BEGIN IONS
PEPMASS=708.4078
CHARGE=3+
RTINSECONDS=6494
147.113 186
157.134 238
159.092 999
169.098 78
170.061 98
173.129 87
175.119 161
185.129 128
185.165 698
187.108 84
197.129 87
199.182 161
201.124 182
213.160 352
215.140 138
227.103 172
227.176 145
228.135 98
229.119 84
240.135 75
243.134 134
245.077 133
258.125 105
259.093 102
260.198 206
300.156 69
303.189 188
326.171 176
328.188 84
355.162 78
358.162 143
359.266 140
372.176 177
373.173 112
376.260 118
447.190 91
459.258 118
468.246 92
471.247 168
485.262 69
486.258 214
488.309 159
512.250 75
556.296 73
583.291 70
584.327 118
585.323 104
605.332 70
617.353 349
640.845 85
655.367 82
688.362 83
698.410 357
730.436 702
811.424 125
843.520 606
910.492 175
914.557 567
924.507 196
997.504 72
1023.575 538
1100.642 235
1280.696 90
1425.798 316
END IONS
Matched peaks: [(159.092, "immonium W"), (730.436, "y6"), (185.165, "a2"), (843.520, "y7"), (914.557, "y8"), (1023.575, "b9"), (698.410, "b6"), (213.160, "b2"), (617.353, "y5"), (1425.798, "y12"), (157.134, "int. AI-CO"), (1100.642, "y9"), (486.258, "int. DEKI"), (260.198, "y2"), (924.507, "b8"), (147.113, "y1"), (201.124, "int. EV-CO"), (372.176, "int. LEE"), (326.171, "int. PEV"), (227.103, "int. PE"), (471.247, "int. LEEV"), (199.182, "int. IL-CO"), (488.309, "y4"), (227.176, "int. IL"), (358.162, "int. EEV"), (359.266, "y3"), (215.140, "int. LE-CO"), (243.134, "int. LE"), (245.077, "int. DE"), (185.129, "int. AI"), (373.173, "int. DEK"), (258.125, "int. WA"), (585.323, "b5"), (259.093, "int. EE"), (1280.696, "b11"), (640.845, "b11(2+)"), (328.188, "b3"), (229.119, "int. EV"), (355.162, "int. DEK-H2O"), (512.250, "int. PEVW"), (605.332, "b10(2+)"), (583.291, "int. PEVWA"), (485.262, "int. ILEE")]
Proposed sequence: LVDEKIPEVWAILEEVIK
Probability: 0.99
Molecular formula: C100H163N21O29
Matched intensity: 82%
Backbone bonds with an ion: 14 of 17
Neutral mass: 2122.202 Da

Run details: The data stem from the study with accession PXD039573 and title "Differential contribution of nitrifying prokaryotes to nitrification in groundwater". Sample conditions: material: groundwater filter biomass (0.2 µm); setting: karstic carbonate rock aquifer groundwater; extract: phenol-chloroform protein extract, in-gel tryptic digest. Enzymatic digestion was performed using trypsin. Run on Q Exactive HF, fragmented with HCD.